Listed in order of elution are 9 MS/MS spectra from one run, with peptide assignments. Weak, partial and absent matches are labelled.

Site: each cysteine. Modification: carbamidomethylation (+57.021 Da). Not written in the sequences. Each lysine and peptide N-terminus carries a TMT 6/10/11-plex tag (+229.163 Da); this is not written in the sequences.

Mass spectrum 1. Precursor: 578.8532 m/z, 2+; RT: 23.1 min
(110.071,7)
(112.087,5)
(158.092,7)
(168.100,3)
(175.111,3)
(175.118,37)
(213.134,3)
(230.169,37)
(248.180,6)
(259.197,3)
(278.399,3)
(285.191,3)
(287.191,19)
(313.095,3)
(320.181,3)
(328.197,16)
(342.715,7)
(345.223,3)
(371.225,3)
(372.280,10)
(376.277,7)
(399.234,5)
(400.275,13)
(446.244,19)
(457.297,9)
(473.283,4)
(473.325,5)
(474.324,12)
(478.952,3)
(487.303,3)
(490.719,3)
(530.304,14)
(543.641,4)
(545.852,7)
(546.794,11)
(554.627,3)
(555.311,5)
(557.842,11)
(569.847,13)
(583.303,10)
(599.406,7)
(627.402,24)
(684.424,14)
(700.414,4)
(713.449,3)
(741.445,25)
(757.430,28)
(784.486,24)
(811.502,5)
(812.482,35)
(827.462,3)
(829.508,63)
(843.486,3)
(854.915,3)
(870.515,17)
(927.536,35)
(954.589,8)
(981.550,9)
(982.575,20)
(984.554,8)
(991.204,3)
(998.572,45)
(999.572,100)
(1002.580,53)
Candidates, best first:
  GLVGGAVAQR, 0.40
  GLVGAGVAQR, 0.05
The peaks leave doubt about the order of one residue pair.
Fragment assignments for the leading candidate: 175.12 (y_1) | 473.28 (y_4) | 757.43 (y_8) | 870.52 (y_9) | 287.19 (b_1) | 400.28 (b_2) | 684.42 (b_6) | 158.09 (y_1-NH3) | 259.20 (a_1) | 372.28 (a_2) | 569.85 (precursor-H2O 2+) | 112.09 (R-NH3 immonium) | 230.17 (tag ion)

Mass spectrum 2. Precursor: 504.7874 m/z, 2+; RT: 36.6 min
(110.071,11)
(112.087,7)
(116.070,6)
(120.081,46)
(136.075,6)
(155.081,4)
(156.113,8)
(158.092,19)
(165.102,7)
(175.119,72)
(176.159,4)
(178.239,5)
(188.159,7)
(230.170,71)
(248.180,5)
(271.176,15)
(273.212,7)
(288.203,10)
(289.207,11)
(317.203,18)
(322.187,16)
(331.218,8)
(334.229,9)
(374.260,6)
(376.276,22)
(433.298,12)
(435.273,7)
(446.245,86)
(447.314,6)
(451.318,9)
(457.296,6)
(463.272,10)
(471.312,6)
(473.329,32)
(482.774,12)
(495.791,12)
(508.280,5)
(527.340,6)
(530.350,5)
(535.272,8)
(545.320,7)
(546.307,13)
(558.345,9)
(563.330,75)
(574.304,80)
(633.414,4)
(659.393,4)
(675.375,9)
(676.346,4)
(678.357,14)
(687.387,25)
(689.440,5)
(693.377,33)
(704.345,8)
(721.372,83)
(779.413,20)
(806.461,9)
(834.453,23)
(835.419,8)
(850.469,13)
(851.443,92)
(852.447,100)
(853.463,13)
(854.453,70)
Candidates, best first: unassigned

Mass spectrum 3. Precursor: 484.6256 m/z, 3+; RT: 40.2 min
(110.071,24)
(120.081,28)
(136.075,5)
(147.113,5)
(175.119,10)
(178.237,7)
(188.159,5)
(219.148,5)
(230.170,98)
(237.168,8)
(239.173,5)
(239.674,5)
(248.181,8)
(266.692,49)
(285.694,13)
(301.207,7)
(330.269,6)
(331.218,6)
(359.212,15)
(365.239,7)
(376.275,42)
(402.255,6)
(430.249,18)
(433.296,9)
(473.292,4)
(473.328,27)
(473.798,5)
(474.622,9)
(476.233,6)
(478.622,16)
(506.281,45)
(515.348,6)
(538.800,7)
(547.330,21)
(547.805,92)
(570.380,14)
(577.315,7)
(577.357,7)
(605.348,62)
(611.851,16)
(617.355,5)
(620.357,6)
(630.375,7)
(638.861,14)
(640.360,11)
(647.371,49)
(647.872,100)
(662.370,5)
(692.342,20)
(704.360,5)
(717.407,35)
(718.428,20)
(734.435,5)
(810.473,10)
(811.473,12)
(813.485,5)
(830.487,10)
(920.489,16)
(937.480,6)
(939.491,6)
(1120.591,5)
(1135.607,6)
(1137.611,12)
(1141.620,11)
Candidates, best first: no reliable match

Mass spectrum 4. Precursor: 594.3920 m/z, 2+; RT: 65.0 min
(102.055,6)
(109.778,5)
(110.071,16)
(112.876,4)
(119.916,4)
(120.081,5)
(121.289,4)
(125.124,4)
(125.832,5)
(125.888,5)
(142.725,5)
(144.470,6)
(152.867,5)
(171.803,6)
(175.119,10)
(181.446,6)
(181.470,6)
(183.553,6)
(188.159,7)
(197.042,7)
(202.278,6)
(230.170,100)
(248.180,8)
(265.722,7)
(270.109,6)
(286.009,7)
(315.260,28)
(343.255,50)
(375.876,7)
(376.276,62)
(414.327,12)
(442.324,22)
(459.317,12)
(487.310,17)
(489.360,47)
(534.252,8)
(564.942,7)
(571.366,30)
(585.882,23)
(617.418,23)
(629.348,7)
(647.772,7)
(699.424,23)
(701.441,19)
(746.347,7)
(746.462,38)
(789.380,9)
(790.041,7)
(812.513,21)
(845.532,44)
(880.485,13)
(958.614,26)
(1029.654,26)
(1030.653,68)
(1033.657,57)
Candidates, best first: no confident match

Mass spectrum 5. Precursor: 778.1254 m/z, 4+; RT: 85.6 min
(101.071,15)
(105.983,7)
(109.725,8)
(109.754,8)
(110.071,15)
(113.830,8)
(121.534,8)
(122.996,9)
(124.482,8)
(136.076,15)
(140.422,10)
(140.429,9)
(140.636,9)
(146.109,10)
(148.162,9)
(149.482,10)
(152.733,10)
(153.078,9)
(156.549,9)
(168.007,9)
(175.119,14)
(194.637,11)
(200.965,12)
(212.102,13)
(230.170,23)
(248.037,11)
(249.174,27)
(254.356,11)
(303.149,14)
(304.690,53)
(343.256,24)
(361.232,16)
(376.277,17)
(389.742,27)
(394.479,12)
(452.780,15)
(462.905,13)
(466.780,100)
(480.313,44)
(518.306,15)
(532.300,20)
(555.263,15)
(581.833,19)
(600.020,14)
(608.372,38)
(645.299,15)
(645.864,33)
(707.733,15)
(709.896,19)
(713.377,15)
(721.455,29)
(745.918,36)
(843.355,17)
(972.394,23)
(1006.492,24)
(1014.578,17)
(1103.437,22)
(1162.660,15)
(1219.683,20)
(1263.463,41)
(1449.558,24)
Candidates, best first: none found

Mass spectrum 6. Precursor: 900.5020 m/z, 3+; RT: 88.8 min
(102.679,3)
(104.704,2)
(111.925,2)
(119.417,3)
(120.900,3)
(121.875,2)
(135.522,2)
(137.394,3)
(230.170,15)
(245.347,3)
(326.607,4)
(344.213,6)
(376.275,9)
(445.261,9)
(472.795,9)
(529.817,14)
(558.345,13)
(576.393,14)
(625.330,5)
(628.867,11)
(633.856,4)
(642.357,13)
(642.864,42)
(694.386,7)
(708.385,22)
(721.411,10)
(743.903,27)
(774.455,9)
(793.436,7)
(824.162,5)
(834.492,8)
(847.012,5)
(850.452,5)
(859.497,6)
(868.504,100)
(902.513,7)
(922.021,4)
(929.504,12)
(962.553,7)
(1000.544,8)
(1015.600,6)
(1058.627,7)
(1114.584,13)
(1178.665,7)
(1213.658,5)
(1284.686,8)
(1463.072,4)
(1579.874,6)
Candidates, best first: no reliable match
Part of the spectrum fits: VKEENPEMAVNASSIPEQIR (3+, m/z 900.49): 642.36 (y_5) | 929.50 (y_8) | 1000.54 (y_9) | 1058.63 (b_5) | 1114.58 (y_10) | 1213.66 (y_11) | 1284.69 (y_12)

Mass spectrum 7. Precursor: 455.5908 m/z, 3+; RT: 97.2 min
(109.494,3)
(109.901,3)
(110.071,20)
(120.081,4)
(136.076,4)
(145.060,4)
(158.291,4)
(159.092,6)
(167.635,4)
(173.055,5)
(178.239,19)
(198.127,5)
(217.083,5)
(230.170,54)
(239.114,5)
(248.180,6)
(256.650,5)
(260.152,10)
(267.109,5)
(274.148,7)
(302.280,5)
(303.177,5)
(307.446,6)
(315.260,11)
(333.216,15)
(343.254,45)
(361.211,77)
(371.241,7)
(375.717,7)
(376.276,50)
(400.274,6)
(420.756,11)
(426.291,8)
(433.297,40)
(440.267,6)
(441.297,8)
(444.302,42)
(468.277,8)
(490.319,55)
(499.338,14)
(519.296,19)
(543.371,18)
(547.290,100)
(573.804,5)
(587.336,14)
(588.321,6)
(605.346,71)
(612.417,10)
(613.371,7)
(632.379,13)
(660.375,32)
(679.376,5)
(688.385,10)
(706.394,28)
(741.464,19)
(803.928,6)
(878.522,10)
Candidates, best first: unknown

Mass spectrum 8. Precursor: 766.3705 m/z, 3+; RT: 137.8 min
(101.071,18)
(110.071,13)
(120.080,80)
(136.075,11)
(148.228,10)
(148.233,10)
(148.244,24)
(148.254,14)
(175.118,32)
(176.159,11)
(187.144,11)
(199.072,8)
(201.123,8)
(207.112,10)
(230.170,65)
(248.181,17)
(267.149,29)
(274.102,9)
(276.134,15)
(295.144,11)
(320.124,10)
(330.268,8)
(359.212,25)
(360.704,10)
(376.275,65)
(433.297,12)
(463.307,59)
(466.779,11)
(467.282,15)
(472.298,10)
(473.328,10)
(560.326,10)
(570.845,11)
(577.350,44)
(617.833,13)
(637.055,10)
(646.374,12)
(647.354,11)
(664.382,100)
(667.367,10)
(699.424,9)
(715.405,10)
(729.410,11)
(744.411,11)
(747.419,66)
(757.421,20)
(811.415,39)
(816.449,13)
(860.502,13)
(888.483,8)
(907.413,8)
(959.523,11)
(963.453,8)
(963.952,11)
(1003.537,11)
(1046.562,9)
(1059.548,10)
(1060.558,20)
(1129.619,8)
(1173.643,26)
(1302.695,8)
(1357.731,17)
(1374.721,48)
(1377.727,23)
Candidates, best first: unknown

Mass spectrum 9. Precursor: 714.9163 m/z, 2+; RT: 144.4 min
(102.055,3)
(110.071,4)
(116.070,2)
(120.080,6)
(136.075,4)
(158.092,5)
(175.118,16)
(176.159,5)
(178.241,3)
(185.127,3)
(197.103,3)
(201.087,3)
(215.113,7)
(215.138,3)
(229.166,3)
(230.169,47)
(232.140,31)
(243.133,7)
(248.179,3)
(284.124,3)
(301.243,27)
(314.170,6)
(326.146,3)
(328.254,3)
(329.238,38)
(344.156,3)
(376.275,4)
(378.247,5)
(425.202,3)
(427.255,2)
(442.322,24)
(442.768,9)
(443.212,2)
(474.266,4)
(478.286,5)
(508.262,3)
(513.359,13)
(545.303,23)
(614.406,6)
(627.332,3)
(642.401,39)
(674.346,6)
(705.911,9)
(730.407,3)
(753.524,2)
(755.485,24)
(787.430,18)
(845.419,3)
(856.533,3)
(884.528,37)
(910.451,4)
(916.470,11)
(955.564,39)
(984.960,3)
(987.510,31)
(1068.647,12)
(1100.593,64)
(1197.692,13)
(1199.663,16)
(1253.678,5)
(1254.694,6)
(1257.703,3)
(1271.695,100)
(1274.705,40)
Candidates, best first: unknown

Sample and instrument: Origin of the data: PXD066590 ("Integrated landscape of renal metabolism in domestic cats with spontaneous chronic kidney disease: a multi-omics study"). organism=Felis catus. Protein digestion was performed with trypsin. Analysis was carried out on Orbitrap Fusion Lumos.